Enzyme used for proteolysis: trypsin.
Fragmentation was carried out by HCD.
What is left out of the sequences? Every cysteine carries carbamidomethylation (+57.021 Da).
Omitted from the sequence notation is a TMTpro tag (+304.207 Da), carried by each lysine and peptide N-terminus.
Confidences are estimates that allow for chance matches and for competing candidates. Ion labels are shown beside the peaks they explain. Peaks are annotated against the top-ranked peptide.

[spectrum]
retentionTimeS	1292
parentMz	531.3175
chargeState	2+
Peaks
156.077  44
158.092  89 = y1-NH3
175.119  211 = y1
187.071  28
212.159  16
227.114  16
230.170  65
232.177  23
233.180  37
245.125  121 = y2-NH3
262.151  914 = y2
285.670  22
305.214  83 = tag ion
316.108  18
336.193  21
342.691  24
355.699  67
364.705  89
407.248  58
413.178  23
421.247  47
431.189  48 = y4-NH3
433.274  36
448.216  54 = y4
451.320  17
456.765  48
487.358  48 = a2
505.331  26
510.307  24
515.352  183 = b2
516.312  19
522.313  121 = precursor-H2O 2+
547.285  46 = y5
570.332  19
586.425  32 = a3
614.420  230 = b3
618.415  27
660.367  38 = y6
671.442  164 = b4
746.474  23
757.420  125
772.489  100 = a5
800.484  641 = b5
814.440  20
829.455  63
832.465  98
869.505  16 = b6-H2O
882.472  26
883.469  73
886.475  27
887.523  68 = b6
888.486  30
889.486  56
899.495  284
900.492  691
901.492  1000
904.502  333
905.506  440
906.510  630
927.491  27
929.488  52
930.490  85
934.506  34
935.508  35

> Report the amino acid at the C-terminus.
Arginine [R].

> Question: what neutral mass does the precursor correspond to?
1060.620 Da, calculated as (m/z − 1.00728) × 2.

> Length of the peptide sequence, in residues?
7 residues.

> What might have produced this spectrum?
PLVGESR
Match probability: 99%

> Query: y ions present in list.
y1, y2, y4, y5 and y6.

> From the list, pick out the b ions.
b2, b3, b4, b5 and b6.

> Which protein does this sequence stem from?
Intermembrane lipid transfer protein VPS13C (Vps13c, Q8BX70), residues 1572 to 1578.